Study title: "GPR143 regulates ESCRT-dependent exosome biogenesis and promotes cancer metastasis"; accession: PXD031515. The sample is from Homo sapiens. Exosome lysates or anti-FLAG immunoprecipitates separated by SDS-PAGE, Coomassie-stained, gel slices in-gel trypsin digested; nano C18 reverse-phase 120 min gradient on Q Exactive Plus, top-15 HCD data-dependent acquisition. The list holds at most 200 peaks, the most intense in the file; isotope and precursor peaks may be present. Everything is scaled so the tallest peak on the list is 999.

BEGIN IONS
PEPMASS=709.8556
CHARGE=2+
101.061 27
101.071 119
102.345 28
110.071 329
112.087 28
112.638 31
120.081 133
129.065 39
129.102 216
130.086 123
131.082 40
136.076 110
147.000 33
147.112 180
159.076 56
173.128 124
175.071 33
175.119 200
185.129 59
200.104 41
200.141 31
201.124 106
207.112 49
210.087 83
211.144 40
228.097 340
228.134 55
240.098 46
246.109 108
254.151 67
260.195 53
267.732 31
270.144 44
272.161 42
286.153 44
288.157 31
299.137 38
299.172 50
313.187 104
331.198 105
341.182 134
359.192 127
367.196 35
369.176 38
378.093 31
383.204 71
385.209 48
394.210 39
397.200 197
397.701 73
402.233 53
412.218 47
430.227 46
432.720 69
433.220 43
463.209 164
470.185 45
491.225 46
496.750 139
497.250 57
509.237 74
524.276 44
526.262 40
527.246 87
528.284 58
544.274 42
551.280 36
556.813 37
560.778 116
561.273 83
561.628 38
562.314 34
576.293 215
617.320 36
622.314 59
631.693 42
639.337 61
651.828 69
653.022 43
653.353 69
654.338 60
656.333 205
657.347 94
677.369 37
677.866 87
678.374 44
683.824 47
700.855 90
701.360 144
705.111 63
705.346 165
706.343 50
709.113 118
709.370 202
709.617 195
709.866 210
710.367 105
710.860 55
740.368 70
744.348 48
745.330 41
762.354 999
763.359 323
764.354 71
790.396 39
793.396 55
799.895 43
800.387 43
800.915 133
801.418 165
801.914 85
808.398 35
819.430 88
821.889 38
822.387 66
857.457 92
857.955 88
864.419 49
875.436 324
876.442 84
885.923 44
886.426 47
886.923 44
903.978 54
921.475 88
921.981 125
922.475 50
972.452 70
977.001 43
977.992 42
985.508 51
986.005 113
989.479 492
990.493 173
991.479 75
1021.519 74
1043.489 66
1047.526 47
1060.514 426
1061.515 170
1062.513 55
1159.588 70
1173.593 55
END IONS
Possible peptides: {"ASSLANLGELC[+57.0215]QR": "near certain, 99%"}
Elemental formula: C57H99N19O21S; Mass error: -1.2 ppm; Explained intensity: 49%; Bond coverage: 10 of 12; Species: Homo sapiens; Stretches of unproven order: A1-S2, C11-Q12
Assignments: 762.35 [y6+], 989.48 [y8+], 1060.51 [y9+], 228.10 [b3-H2O+], 875.44 [y7+], 763.36 [y6+ isotope], 576.29 [y4+], 175.12 [y1+], 990.49 [y8+ isotope], 1061.52 [y9+ isotope], 705.35 [y5+], 463.21 [y3+], 701.36 [prec-H2O++ isotope], 341.18 [b4-H2O+], 359.19 [b4+], 173.13 [internal SL-CO], 101.07 [imm Q], 246.11 [b3+], 201.12 [internal SL], 331.20 [a4+], 657.35 [b7+], 700.86 [prec-H2O++], 527.25 [b6-NH3+], 876.44 [y7+ isotope], 764.35 [y6+ 2nd isotope], 972.45 [y8-NH3+], 254.15 [internal SLA-H2O], 1043.49 [y9-NH3+], 639.34 [b7-H2O+], 185.13 [internal LA], 622.31 [y11-NH3++], 159.08 [b2+], 1173.59 [y10+], 1062.51 [y9+ 2nd isotope], 228.13 [internal NL], 402.23 [a5+], 299.17 [internal LAN], 706.34 [y5+ isotope], 744.35 [y6-H2O+], 412.22 [b5-H2O+], 430.23 [b5+], 286.15 [y2-NH3+], 270.14 [internal SSL-H2O], 272.16 [internal SLA], 544.27 [b6+], 745.33 [y6-NH3+], 526.26 [b6-H2O+], 131.08 [a2+], 175.07 [internal SS], 288.16 [internal SSL], 200.14 [internal NL-CO], 112.09 [imm R-NH3]